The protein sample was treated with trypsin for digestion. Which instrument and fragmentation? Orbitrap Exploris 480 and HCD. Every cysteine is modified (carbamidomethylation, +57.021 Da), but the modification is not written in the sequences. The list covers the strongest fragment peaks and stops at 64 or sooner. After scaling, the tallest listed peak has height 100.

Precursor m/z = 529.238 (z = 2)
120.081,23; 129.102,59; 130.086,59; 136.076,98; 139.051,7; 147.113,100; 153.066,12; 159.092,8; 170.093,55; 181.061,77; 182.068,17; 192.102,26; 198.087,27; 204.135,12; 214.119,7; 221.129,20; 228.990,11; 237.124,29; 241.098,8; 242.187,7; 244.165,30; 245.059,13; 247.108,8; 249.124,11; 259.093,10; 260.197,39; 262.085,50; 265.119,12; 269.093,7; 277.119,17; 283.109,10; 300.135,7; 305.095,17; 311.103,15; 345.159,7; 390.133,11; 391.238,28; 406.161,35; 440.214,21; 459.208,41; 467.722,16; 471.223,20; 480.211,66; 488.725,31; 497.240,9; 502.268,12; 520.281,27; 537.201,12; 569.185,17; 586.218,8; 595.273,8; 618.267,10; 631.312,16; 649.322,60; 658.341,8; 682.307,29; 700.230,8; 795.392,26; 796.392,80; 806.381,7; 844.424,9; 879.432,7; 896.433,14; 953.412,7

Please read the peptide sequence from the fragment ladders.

The uncharged mass of the precursor at m/z 529.238 (2+) is 1056.461 Da.

Reading the y ions from the C-terminus, with water plus a proton (19.018) as the start:
y1 147.113: +128.095 = K
y2 260.197: +113.084 = L/I
y3 391.238: +131.041 = M
y4 520.281: +129.043 = E
y5 649.322: +129.041 = E
y6 796.392: +147.070 = F
Step from the last y ion to MH+: 261.08 = tentatively C(+57.02) + T, or M(+15.99) + N, order unknown

These steps get as far as (261.08 Da)FEEMLK, leaving the gaps open. Read L as L or I.

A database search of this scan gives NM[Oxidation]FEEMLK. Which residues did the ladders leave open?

261.08 Da is NM[Oxidation], whose residues add up to 261.078.
The peptide's calculated mass is 1056.462 Da.

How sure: confident
Identified fragments:
* 120.081 = imm. F
* 129.102 = y1-H2O
* 130.086 = y1-NH3
* 147.113 = y1
* 198.087 = b2-CH4SO
* 242.187 = y2-H2O
* 245.059 = b2-NH3
* 260.197 = y2
* 262.085 = b2
* 345.159 = b3-CH4SO
* 390.133 = internal EEM
* 391.238 = y3
* 406.161 = internal FEE
* 497.240 = parent-CH4SO 2+
* 502.268 = y4-H2O
* 520.281 = y4
* 537.201 = internal FEEM
* 631.312 = y5-H2O
* 649.322 = y5
* 796.392 = y6
* 879.432 = y7-CH4SO